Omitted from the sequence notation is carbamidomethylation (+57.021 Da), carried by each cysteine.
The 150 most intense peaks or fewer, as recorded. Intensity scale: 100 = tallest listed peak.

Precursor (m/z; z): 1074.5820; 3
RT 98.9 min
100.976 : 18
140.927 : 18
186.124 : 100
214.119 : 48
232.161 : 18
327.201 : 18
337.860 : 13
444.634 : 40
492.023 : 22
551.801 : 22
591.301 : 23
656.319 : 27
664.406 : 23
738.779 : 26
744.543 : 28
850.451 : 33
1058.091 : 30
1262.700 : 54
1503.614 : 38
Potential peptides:
- NVLSFVAAADEVVIITTSEPTAITDAYGIIK, 60%
- anything else, 40%
Precursor neutral mass: 3220.724 Da
Fragment matches:
y6 664.406
y12 1262.700
b2 214.119
b3 327.201
a2 186.124

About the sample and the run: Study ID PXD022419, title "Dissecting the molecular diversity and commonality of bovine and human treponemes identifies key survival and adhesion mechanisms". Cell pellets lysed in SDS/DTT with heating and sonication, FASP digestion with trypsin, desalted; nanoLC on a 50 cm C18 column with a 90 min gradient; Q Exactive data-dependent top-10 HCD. The sample: material: cell pellet. The proteins underwent trypsin digestion. Source instrument: Q Exactive.